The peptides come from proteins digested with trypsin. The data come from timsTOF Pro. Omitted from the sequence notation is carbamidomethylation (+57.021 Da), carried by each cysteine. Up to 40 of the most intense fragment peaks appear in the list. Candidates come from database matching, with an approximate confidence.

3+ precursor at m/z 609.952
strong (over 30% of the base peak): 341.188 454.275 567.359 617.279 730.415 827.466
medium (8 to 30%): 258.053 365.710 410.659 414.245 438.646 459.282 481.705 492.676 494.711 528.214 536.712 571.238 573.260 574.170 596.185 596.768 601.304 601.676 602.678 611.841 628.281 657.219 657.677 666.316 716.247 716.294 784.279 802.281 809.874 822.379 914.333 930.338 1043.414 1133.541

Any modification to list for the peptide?
No, none.

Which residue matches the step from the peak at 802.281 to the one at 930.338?
The gap comes to 128.057. The residue that fits is glutamine (Q), residue mass 128.059.

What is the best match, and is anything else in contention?
NCQHDFQAPYLLHGK
Confidence: 99%

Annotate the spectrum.
b2-NH3 = 258.053, y3 = 341.188, y6++ = 365.710, y4 = 454.275, b8-NH3++ = 492.676, int QHDF = 528.214, y5 = 567.359, y6 = 730.415, b6-H2O = 784.279, b6 = 802.281, y7 = 827.466, b7 = 930.338

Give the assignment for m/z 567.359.
m/z 567.359 corresponds to y5, i.e. the last 5 residues (LLHGK), charge 1+.

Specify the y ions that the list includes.
y3, y4, y5, y6 and y7.

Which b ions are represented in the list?
b6 and b7.

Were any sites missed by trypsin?
Missed cleavages: none.